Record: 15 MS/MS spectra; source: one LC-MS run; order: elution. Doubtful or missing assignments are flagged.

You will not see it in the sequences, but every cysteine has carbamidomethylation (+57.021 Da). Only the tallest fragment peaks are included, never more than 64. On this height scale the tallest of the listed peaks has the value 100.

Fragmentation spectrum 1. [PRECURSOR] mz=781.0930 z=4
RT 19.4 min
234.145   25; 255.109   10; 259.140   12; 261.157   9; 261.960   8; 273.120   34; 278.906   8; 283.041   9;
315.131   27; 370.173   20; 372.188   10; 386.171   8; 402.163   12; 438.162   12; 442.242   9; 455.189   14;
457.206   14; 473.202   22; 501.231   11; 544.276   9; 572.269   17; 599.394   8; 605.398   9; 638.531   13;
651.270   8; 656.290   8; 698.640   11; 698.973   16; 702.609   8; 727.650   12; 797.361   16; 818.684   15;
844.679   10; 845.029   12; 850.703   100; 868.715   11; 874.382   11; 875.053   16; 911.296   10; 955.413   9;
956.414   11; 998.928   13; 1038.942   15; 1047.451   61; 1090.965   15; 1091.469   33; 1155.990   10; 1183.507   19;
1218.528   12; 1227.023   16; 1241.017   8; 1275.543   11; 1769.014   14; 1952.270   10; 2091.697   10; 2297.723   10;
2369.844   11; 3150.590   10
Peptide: VSGQEAPSGQSPSGSGDQERESERDSGGESK, probable, 90%
Chemical formula: C120H193N41O57; Calculated monoisotopic mass: 3120.3464 Da; Precursor mass error: -1.1 ppm; Matched intensity: 64%; Order not fixed by the main ion series: V1-Q4, G9-Q10, G14-D17, Q18-E29, S30-K31
Matched peaks:
* 234.145 = y2+
* 255.109 = SGQ-H2O internal
* 273.120 = SGQ internal
* 315.131 = GQE internal
* 370.173 = PSGQ internal
* 372.188 = b4+
* 386.171 = GQEA internal
* 402.163 = SGQE internal
* 457.206 = PSGQS internal
* 501.231 = b5+
* 544.276 = a6+
* 572.269 = b6+
* 698.640 = y20+++
* 698.973 = y20+++ M+1
* 727.650 = y21+++
* 797.361 = y14++
* 850.703 = y25+++
* 874.382 = y26+++
* 955.413 = y18++
* 998.928 = y19++
* 1038.942 = y20-NH3++
* 1047.451 = y20++
* 1090.965 = y21++
* 1091.469 = y21++ M+1
* 1183.507 = y23++
* 1218.528 = y24-NH3++
* 1227.023 = y24++
* 1275.543 = y25++

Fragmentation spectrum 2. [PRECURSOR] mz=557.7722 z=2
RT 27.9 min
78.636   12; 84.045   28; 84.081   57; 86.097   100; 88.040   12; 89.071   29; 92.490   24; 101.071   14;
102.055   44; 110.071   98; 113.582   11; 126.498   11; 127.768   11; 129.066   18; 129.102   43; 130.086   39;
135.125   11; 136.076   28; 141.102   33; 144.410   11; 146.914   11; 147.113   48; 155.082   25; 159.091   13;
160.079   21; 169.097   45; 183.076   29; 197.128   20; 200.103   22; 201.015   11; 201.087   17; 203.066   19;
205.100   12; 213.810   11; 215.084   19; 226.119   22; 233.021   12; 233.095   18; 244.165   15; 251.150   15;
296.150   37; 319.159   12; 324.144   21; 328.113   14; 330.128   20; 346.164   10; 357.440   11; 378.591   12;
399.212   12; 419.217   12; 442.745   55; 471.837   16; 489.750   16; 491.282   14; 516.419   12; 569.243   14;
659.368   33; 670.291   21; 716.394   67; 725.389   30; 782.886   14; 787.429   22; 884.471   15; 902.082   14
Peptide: DDPAGPAGSISK, confident, 99%
Chemical formula: C46H75N13O19; Calculated monoisotopic mass: 1113.5302 Da; Precursor mass error: -0.3 ppm; Matched intensity: 35%; Order not fixed by the main ion series: P6-A7, G8-S11
Matched peaks:
* 84.081 = imm. K-NH3
* 86.097 = imm. L/I
* 88.040 = a1+
* 129.102 = y1-H2O+
* 130.086 = y1-NH3+
* 147.113 = y1+
* 203.066 = a2+
* 226.119 = PAG internal
* 328.113 = b3+
* 442.745 = y10++
* 491.282 = y5+
* 659.368 = y7+
* 716.394 = y8+
* 787.429 = y9+

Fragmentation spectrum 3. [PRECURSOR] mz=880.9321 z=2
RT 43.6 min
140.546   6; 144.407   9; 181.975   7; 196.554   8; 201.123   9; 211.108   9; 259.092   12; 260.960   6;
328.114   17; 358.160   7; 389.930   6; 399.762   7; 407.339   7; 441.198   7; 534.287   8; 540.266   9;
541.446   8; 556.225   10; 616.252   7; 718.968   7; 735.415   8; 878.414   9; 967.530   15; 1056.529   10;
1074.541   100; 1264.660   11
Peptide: EVEESIPVTNESQTAK, probable, 90%
Chemical formula: C73H121N19O31; Calculated monoisotopic mass: 1759.8476 Da; Precursor mass error: +1.2 ppm; Matched intensity: 55%; Order not fixed by the main ion series: E1-E3, E4-I6, P7-V8, T9-E11, S12-K16
Matched peaks:
* 201.123 = a2+
* 211.108 = b2-H2O+
* 259.092 = EE internal
* 358.160 = b3+
* 534.287 = y5+
* 556.225 = b5-H2O+
* 878.414 = y8+
* 1056.529 = y10-H2O+
* 1074.541 = y10+

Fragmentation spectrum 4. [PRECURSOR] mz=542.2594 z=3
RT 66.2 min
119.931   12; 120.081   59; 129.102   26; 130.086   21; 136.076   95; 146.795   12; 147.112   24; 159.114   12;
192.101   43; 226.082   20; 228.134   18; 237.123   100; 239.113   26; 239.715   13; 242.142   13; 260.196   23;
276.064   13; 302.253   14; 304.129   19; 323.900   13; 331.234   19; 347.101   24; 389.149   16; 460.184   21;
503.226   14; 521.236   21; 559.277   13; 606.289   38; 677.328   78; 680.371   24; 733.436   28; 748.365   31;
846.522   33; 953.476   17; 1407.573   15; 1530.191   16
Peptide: YTGAQINEAACDLAK, probable, 90%
Chemical formula: C68H109N19O25S; Calculated monoisotopic mass: 1623.7563 Da; Precursor mass error: +0.1 ppm; Matched intensity: 59%; Order not fixed by the main ion series: Y1-Q5, I6-N7, E8-A9, C11-D12, L13-A14
Matched peaks:
* 129.102 = y1-H2O+
* 130.086 = y1-NH3+
* 136.076 = imm. Y
* 147.112 = y1+
* 228.134 = IN internal
* 237.123 = a2+
* 276.064 = CD internal
* 304.129 = b3-H2O+
* 331.234 = y3+
* 347.101 = ACD internal
* 389.149 = CDL internal
* 460.184 = ACDL internal
* 503.226 = b5-H2O+
* 521.236 = b5+
* 606.289 = y5+
* 677.328 = y6+
* 748.365 = b7+

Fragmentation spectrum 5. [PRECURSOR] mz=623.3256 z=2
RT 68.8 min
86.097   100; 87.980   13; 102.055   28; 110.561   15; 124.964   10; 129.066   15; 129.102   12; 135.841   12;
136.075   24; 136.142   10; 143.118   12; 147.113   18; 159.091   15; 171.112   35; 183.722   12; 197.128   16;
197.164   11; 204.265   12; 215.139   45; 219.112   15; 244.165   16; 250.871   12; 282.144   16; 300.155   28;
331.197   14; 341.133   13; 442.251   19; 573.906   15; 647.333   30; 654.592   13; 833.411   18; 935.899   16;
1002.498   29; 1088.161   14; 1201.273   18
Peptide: LGELWSTQSPK, confident, 99%
Chemical formula: C56H88N14O18; Calculated monoisotopic mass: 1244.6401 Da; Precursor mass error: -2.8 ppm; Matched intensity: 53%; Order not fixed by the main ion series: L1-G2, S6-Q8
Matched peaks:
* 86.097 = imm. L/I
* 102.055 = imm. E
* 129.102 = y1-H2O+
* 143.118 = a2+
* 147.113 = y1+
* 159.091 = imm. W
* 171.112 = b2+
* 244.165 = y2+
* 282.144 = b3-H2O+
* 300.155 = b3+
* 331.197 = y3+
* 647.333 = y6+
* 833.411 = y7+
* 1002.498 = b9+

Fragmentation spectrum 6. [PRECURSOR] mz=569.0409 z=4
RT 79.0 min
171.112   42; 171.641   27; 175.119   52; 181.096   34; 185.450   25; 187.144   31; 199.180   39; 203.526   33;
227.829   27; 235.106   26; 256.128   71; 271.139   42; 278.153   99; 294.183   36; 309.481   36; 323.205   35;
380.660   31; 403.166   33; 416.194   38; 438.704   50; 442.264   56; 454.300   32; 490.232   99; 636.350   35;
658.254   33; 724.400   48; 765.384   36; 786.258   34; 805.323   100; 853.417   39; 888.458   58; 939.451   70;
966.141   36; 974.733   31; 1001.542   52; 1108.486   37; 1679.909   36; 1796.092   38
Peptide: GYEHGNFVGPTIIGNVKPDMK, probable, 90%
Chemical formula: C102H157N27O30S; Calculated monoisotopic mass: 2272.1310 Da; Precursor mass error: +1.5 ppm; Matched intensity: 35%; Order not fixed by the main ion series: G1-N6, V8-I12, G14-K17, P18-D19, M20-K21
Matched peaks:
* 256.128 = GPT internal
* 271.139 = GNV internal
* 278.153 = y2+
* 403.166 = b7++
* 490.232 = y4+
* 658.254 = b6+
* 805.323 = b7+
* 888.458 = y8+
* 1001.542 = y9+

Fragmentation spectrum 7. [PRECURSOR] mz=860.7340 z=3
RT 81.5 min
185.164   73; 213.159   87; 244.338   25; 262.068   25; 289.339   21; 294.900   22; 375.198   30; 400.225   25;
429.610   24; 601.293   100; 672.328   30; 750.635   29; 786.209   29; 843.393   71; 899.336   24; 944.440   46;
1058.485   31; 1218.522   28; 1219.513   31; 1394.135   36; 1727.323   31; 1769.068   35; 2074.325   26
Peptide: IVVTSLCCTTNLCNTGNAPEAER, probable, 90%
Chemical formula: C103H174N32O39S3; Calculated monoisotopic mass: 2579.1778 Da; Precursor mass error: +0.9 ppm; Matched intensity: 56%; Order not fixed by the main ion series: I1-V2, V3-L12, G16-N17, P19-E20, A21-R23
Matched peaks:
* 185.164 = a2+
* 213.159 = b2+
* 375.198 = y3+
* 601.293 = y5+
* 672.328 = y6+
* 843.393 = y8+
* 944.440 = y9+
* 1058.485 = y10+
* 1218.522 = y11+

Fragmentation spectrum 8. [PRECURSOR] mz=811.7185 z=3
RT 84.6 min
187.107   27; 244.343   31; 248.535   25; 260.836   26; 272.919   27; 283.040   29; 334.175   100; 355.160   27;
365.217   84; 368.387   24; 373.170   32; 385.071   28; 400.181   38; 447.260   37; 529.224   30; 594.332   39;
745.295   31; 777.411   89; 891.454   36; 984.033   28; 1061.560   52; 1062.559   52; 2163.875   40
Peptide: AAETEDQPTDSQVVANPEQYIK, possible, 60%
Matched peaks:
* 355.160 = b4-H2O+
* 373.170 = b4+
* 529.224 = PTDSQ internal
* 745.295 = b7+
* 777.411 = y6+
* 891.454 = y7+
* 1061.560 = y9+
* 1062.559 = y9+ M+1

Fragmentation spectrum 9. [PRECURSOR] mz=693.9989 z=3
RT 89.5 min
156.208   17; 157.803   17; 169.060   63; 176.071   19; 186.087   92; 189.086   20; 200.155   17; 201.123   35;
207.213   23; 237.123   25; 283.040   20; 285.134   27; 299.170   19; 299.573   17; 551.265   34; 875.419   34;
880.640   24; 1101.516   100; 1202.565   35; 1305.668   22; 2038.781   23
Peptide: GQLSTYDITPEETVDHFK, probable, 90%
Chemical formula: C92H138N22O33; Calculated monoisotopic mass: 2078.9797 Da; Precursor mass error: -2.3 ppm; Matched intensity: 67%; Order not fixed by the main ion series: G1-Q2, S4-I8, P10-E11, E12-K18
Matched peaks:
* 169.060 = b2-NH3+
* 186.087 = b2+
* 189.086 = ST internal
* 201.123 = LS internal
* 285.134 = HF internal
* 299.170 = b3+
* 551.265 = y9++
* 875.419 = y7+
* 1101.516 = y9+
* 1202.565 = y10+

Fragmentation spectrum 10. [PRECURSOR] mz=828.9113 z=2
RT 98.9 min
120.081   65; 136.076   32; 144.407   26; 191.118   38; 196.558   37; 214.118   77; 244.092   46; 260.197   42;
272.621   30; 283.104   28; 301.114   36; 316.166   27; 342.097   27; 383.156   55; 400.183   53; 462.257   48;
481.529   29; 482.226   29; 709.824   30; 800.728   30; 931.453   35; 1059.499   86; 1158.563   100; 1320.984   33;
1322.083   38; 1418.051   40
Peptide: VNEGVVEFASYSDLK, probable, 90%
Chemical formula: C74H113N17O26; Calculated monoisotopic mass: 1655.8043 Da; Precursor mass error: +2.3 ppm; Matched intensity: 62%; Order not fixed by the main ion series: V1-N2, E3-G4, E7-Y11, S12-D13, L14-K15
Matched peaks:
* 120.081 = imm. F
* 136.076 = imm. Y
* 214.118 = b2+
* 244.092 = NE internal
* 260.197 = y2+
* 283.104 = NEG-H2O internal
* 301.114 = NEG internal
* 383.156 = b4-NH3+
* 400.183 = b4+
* 462.257 = y4+
* 482.226 = b5-NH3+
* 1059.499 = y9+
* 1158.563 = y10+

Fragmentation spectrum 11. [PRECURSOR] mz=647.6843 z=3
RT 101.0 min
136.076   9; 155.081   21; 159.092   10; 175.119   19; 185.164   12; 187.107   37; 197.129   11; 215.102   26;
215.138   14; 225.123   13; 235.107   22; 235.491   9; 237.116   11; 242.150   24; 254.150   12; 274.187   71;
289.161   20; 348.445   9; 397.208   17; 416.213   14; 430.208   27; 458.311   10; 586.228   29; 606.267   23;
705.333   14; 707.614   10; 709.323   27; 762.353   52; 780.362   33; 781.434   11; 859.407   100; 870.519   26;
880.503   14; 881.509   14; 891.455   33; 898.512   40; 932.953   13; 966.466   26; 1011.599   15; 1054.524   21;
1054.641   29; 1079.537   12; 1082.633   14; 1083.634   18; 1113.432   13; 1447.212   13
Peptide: ELGFRPVVLAPGVCGDVR, probable, 90%
Chemical formula: C86H141N25O24S; Calculated monoisotopic mass: 1940.0302 Da; Precursor mass error: +0.4 ppm; Matched intensity: 64%; Order not fixed by the main ion series: E1-V8, C14-D16
Matched peaks:
* 155.081 = PG internal
* 175.119 = y1+
* 187.107 = DV-CO internal
* 197.129 = PV internal
* 215.102 = DV internal
* 215.138 = a2+
* 225.123 = b2-H2O+
* 254.150 = PGV internal
* 274.187 = y2+
* 430.208 = y8++
* 586.228 = PGVCGD internal
* 606.267 = y5+
* 705.333 = y6+
* 762.353 = y7+
* 781.434 = b7-H2O+
* 859.407 = y8+
* 870.519 = a8+
* 880.503 = b8-H2O+
* 881.509 = b8-H2O+ M+1
* 898.512 = b8+
* 1011.599 = b9+
* 1054.641 = a10+
* 1082.633 = b10+
* 1083.634 = b10+ M+1

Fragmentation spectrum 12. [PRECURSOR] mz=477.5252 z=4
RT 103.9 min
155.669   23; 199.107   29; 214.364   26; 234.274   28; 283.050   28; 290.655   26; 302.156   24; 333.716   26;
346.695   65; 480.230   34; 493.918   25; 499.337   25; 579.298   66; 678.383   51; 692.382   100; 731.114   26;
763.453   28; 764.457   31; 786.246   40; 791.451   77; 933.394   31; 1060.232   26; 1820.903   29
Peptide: RGHEVLVLVPESSLLMK, probable, 90%
Chemical formula: C85H147N23O24S; Calculated monoisotopic mass: 1906.0710 Da; Precursor mass error: +0.4 ppm; Matched intensity: 49%; Order not fixed by the main ion series: R1-E4, L8-E11, S12-K17
Matched peaks:
* 346.695 = b6++
* 480.230 = b4+
* 579.298 = b5+
* 678.383 = y6+
* 692.382 = b6+
* 763.453 = a7+
* 791.451 = b7+

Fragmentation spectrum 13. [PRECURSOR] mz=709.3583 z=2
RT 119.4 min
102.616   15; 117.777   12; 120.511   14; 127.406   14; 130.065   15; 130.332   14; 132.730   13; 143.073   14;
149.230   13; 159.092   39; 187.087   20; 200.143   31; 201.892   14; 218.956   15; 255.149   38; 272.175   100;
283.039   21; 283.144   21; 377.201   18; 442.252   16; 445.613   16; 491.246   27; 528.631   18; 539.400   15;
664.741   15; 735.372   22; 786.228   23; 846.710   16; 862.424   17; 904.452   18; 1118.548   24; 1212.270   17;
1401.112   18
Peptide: WIVDWNLNTEK, probable, 90%
Chemical formula: C66H96N16O19; Calculated monoisotopic mass: 1416.7038 Da; Precursor mass error: -1.2 ppm; Matched intensity: 32%; Order not fixed by the main ion series: W1-I2, V3-D4, W5-L7, T9-K11
Matched peaks:
* 159.092 = imm. W
* 272.175 = a2+
* 377.201 = y3+
* 491.246 = y4+
* 904.452 = y7+
* 1118.548 = y9+

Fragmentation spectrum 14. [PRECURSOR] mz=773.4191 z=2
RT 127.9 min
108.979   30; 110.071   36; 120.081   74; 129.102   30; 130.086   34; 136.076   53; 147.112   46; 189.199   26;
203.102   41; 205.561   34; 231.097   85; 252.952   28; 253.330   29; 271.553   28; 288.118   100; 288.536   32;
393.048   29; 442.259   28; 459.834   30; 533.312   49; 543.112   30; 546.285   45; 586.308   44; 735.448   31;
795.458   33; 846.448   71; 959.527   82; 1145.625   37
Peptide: TEGLSVLNQAMAAIK, confident, 99%
Chemical formula: C66H116N18O22S; Calculated monoisotopic mass: 1544.8232 Da; Precursor mass error: +0.3 ppm; Matched intensity: 47%; Order not fixed by the main ion series: T1-E2, S5-V6, N8-A10, M11-I14
Matched peaks:
* 129.102 = y1-H2O+
* 130.086 = y1-NH3+
* 147.112 = y1+
* 203.102 = a2+
* 231.097 = b2+
* 288.118 = b3+
* 533.312 = y5+
* 846.448 = y8+
* 959.527 = y9+
* 1145.625 = y11+

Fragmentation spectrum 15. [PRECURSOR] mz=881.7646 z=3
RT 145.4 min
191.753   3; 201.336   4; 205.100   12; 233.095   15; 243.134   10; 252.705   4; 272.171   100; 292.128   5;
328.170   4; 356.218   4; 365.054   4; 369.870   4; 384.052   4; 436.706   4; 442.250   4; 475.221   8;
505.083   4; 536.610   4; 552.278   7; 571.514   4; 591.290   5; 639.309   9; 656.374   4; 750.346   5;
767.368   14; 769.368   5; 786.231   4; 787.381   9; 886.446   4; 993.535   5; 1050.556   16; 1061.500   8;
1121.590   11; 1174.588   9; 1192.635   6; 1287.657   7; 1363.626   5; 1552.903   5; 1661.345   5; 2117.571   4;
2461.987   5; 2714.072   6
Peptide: VSGDSVELVEYEGSAAGLIQSFTER, probable, 90%
Chemical formula: C114H179N29O43; Calculated monoisotopic mass: 2642.2712 Da; Precursor mass error: +0.3 ppm; Matched intensity: 26%; Order not fixed by the main ion series: V1-L8, E10-S14, F22-R25
Matched peaks:
* 552.278 = y4+
* 639.309 = y5+
* 750.346 = y6-NH3+
* 767.368 = y6+
* 769.368 = b8-H2O+
* 787.381 = b8+
* 886.446 = b9+
* 993.535 = y8+
* 1050.556 = y9+
* 1121.590 = y10+
* 1192.635 = y11+

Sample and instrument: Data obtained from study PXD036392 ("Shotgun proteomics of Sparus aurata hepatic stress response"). The sample was obtained from Sparus aurata. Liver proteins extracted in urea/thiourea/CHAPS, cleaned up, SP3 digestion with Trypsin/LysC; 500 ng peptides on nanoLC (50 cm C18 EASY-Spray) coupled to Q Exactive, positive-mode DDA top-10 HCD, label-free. Experimental condition: material: liver; trial: overcrowding; time: 54 days. The enzyme used for digestion was trypsin. Analysis was carried out on Q Exactive.